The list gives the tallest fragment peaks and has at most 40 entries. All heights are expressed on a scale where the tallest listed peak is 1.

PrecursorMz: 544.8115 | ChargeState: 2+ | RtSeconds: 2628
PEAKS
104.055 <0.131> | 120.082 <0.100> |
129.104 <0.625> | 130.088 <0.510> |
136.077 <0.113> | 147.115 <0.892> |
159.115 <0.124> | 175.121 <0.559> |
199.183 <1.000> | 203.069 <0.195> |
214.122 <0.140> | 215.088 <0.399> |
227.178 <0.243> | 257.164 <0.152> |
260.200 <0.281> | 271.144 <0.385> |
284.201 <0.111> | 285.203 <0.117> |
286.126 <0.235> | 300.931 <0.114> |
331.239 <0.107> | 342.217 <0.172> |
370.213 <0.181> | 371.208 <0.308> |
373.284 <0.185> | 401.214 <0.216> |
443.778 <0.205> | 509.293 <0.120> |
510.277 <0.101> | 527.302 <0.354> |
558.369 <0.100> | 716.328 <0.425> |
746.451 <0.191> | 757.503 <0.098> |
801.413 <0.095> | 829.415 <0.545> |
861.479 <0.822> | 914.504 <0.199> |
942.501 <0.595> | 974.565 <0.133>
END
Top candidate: SDEIRDLLK
Confidence: probable
Close rivals: n/a
Modifications: none; Elemental formula: C46H81N13O17; Calculated mass: 1087.5873 Da; Precursor error: +19.4 ppm; Measured neutral mass: 1087.608 Da; Order not shown by the fragments: S1-D2, I4-D6
Peak identities: 129.104 y1-H2O+, 130.088 y1-NH3+, 147.115 y1+, 203.069 b2+, 260.200 y2+, 373.284 y3+, 443.778 y7++, 716.328 b6+, 757.503 y6+, 829.415 b7+, 914.504 a8+, 942.501 b8+
Likely also present: IIDSTGGLALK/2 at m/z 544.33, with 227.178 b2+, 331.239 y3+, 558.369 y6+, 746.451 y8+, 861.479 y9+, 974.565 y10+

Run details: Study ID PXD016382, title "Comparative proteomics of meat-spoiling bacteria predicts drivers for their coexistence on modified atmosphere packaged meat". The proteins had been digested by trypsin. The mass spectrometer used was Q Exactive HF-X, with HCD as the fragmentation method.